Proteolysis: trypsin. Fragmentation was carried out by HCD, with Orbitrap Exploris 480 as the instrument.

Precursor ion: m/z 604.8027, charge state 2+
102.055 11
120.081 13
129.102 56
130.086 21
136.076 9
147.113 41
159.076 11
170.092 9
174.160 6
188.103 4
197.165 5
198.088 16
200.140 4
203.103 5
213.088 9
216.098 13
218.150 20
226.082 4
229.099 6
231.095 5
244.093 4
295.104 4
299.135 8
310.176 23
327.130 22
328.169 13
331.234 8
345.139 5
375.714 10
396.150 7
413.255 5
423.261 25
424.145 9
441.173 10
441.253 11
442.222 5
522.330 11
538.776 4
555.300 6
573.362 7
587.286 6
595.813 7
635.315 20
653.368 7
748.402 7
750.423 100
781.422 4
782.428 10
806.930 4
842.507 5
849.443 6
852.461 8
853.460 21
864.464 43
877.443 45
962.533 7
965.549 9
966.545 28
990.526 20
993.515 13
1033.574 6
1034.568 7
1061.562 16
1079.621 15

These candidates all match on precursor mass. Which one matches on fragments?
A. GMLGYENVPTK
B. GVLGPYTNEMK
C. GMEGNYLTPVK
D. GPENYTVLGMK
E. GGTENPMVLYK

Best fit: E

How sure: confident
Explained peaks: 102.06 (imm E), 129.10 (y1-H2O), 130.09 (y1-NH3), 136.08 (imm Y), 147.11 (y1), 159.08 (int(GT)), 188.10 (a3), 198.09 (b3-H2O), 216.10 (b3), 226.08 (int(EN-H2O)), 229.10 (int(PM)), 244.09 (int(EN)), 310.18 (y2), 327.13 (b4-H2O), 328.17 (int(PMV)), 345.14 (b4), 375.71 (y6²⁺), 423.26 (y3), 441.17 (b5-H2O), 441.25 (int(PMVL)), 522.33 (y4), 538.78 (y9-H2O²⁺), 653.37 (y5), 750.42 (y6), 864.46 (y7), 993.52 (y8)
Probably mixed in: SRLYDLELAK, charge 2, m/z 604.34; its peaks: 218.15 (y2), 331.23 (y3), 573.36 (y5), 635.32 (b5), 748.40 (b6), 877.44 (b7), 990.53 (b8), 1061.56 (b9)